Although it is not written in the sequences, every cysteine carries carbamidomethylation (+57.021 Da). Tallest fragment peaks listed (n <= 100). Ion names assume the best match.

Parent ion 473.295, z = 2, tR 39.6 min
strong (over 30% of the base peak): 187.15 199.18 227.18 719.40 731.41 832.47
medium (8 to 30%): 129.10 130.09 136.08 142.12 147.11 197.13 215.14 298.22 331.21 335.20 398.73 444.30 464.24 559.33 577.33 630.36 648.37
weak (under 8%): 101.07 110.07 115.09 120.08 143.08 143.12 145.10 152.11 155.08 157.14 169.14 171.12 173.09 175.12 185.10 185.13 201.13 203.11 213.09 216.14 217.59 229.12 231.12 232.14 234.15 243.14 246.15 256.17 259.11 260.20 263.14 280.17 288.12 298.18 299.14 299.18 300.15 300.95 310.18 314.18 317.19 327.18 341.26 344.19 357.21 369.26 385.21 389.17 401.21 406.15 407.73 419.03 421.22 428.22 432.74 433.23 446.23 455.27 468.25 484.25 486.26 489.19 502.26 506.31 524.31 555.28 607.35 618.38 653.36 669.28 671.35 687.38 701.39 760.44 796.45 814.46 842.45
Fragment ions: 147.11: y1 +K; 234.15: y2 +S; 335.20: y3 +T; 464.24: y4 +E; 577.33: y5 +I; 648.37: y6 +A; 719.40: y7 +A; 227.18: b2 +LL; 298.22: b3 +A; 369.26: b4 +A; 129.10: y1-H2O; 130.09: y1-NH3; 317.19: y3-H2O; 446.23: y4-H2O; 701.39: y7-H2O; 199.18: a2; 341.26: a4; 115.09: AA-CO internal; 143.08: AA internal; 157.14: LA-CO internal; 185.13: LA internal; 215.14: IE-CO internal; 243.14: IE internal; 256.17: LAA internal; 344.19: IET internal; 385.21: AAIE internal
Possible peptides:
  LLAAIETSK (probable, 90%)
Modifications: none
Molecular formula: C42H76N10O14
Theoretical neutral mass: 944.5542 Da
Backbone bonds with an ion: 7 of 8
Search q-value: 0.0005
From protein: DNA ligase (ligA, A0A1D2LXL3)
Residues: 487-495
Species: Brochothrix thermosphacta
Neutral mass: 944.575 Da
Residues the ladder does not order: none

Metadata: Digestion: trypsin. Instrument: Q Exactive HF-X, HCD.